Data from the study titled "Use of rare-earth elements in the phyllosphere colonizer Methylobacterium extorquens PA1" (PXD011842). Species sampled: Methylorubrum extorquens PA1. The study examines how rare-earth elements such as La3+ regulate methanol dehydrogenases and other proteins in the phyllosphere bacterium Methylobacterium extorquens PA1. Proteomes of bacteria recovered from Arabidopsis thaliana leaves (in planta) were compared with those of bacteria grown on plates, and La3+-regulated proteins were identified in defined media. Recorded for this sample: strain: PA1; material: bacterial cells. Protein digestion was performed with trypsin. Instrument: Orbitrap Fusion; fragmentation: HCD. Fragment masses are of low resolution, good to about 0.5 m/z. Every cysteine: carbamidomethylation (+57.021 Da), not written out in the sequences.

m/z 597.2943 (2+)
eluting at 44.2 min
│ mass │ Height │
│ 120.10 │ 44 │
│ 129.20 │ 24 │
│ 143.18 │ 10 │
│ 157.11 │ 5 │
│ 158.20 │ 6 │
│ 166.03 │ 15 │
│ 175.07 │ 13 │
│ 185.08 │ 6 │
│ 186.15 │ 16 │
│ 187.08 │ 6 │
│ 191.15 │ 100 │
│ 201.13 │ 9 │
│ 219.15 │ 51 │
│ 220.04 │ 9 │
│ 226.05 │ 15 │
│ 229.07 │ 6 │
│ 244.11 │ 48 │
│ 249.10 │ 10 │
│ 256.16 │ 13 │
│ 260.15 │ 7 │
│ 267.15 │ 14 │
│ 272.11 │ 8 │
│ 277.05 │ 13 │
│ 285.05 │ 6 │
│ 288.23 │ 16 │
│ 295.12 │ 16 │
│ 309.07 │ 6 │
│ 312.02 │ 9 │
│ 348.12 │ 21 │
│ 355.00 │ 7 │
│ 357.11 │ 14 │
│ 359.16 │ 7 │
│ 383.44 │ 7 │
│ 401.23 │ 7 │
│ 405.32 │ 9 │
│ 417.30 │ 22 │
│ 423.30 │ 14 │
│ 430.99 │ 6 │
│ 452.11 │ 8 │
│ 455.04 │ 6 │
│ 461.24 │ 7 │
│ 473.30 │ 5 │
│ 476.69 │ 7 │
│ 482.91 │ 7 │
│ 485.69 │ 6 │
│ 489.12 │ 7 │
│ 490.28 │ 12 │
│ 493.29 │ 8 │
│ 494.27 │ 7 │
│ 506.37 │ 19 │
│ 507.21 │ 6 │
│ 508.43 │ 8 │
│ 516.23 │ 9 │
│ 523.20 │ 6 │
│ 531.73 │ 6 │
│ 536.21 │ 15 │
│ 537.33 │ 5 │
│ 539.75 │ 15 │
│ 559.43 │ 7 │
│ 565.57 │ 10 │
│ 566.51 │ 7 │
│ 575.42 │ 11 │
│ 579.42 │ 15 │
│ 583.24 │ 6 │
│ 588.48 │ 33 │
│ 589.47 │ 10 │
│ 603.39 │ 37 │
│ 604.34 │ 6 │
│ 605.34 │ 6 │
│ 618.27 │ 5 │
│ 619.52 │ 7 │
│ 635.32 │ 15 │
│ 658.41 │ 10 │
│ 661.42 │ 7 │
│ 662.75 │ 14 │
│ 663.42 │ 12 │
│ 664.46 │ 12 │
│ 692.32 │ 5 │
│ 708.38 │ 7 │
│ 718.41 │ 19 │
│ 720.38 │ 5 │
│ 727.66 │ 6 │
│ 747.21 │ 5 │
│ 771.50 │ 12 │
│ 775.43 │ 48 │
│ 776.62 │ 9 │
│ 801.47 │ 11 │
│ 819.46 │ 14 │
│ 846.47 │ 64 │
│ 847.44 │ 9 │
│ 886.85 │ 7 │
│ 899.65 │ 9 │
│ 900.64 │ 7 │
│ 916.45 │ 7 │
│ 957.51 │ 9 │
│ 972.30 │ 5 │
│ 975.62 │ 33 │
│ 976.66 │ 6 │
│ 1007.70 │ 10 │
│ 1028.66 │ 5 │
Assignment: AFEAGDSVEIR
ID confidence: secure
Mods: none | Molecular formula: C51H80N14O19 | Precursor mass error: +1.4 ppm | Intensity explained: 43% | Bond coverage: 9 of 10 | Organism: Methylorubrum extorquens | Stretches of unproven order: A1-F2
Peak identities: y1 +R at 175.07, y2 +I at 288.23, y3 +E at 417.30, y4 +V at 516.23, y5 +S at 603.39, y6 +D at 718.41, y7 +G at 775.43, y8 +A at 846.47, y9 +E at 975.62, b2 +AF at 219.15, b3 +E at 348.12, y1-H2O at 157.11, y1-NH3 at 158.20, y9-H2O at 957.51, b2-H2O at 201.13, b4-H2O at 401.23, a2 at 191.15, precursor-H2O^2 at 588.48, F immonium at 120.10, y5 13C at 604.34, y7 13C at 776.62, y8 13C at 847.44, y9 13C at 976.66